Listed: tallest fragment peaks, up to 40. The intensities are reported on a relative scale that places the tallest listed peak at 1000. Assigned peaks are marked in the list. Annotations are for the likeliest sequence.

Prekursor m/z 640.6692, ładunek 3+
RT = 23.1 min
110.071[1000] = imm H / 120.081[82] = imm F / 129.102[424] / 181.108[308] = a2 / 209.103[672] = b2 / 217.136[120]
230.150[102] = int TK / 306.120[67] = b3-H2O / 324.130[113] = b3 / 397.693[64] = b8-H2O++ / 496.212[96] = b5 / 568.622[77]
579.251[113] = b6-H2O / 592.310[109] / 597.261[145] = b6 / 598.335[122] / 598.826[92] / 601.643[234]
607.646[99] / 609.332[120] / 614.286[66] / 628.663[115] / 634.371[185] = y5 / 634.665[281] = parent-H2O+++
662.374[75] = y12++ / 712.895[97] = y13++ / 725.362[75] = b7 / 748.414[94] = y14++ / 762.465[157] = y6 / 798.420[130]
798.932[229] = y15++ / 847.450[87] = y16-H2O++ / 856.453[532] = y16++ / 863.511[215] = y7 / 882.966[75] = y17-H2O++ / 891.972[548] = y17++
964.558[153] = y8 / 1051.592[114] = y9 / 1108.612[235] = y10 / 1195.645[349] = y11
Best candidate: HADTATKSGSTTKNRFVV (0.99)
Modified residues: none | Molecular formula: C81H134N26O28 | Error: -0.2 ppm | Backbone bonds with an ion: 13 of 17 | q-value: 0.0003 | Species: Homo sapiens

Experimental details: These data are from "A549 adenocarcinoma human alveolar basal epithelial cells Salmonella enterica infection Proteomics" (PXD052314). The study covers Escherichia coli and Homo sapiens. Recorded for this sample: strain: A549; material: cells. Protease: none. How were the spectra acquired? On Orbitrap Exploris 480, using HCD.